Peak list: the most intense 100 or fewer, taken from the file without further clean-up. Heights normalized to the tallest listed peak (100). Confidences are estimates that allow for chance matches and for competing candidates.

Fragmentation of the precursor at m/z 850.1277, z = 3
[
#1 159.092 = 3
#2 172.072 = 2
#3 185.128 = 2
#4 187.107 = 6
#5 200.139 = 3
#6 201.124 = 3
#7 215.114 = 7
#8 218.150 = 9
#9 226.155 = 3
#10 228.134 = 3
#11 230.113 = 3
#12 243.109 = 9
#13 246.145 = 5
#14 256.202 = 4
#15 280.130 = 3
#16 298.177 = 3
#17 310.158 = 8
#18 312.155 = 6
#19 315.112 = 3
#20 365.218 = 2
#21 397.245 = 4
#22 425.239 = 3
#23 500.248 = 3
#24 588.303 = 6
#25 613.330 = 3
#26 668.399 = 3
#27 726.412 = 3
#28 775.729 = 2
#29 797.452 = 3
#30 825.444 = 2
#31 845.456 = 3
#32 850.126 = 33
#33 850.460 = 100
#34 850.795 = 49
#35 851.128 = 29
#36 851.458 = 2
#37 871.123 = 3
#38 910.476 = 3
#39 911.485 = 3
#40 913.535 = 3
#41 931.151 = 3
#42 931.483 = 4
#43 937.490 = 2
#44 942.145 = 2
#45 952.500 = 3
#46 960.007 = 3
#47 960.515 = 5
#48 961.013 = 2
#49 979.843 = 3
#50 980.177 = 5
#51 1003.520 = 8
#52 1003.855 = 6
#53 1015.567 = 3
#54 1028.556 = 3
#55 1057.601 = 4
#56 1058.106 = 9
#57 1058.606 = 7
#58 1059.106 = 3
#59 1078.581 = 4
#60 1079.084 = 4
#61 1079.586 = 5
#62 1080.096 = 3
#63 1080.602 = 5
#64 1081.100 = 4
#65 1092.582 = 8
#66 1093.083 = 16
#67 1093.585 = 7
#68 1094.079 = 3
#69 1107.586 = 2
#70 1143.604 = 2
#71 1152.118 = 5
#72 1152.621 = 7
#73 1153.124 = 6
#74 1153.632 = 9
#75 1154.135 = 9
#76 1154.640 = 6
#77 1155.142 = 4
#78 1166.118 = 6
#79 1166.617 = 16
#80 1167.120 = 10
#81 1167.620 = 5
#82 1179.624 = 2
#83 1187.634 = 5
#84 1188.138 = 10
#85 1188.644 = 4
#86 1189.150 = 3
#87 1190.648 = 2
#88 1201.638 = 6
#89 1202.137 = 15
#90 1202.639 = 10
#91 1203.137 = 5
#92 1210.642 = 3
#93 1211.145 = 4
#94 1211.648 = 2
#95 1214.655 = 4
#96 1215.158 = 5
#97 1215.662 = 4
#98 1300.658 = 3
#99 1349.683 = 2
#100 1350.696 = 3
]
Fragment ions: 172.072: b1 | 200.139: y2-H2O | 201.124: y2-NH3 | 215.114: a2 | 218.150: y2 | 243.109: b2 | 365.218: y3 | 613.330: y6-NH3 | 850.126: precursor+++ | 960.007: b17++ | 960.515: b17++ 13C | 961.013: b17++ 13C2 | 1015.567: y10 | 1092.582: b20++ | 1093.083: b20++ 13C | 1093.585: b20++ 13C2 | 1094.079: b20++ 13C3 | 1166.118: b21++ | 1166.617: b21++ 13C | 1167.120: b21++ 13C2 | 1167.620: b21++ 13C3 | 1201.638: b22++ | 1202.137: b22++ 13C | 1202.639: b22++ 13C2 | 1203.137: b22++ 13C3 | 1349.683: b11 | 1350.696: b11 13C
Leading candidate: (cam)-NAFAELRITFEALAARSPPAFAK
Posterior probability: 0.35
Could also be: another sequence or form (0.65)

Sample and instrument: The biological material was derived from Drosophila melanogaster. Experimental condition: material: ovary; genotype: transgenic Zucchini-TurboID; treatment: bait: Zucchini-TurboID; extract: streptavidin-enriched biotinylated peptides. Digest: trypsin. MS instrument: Orbitrap Eclipse | fragmentation: HCD.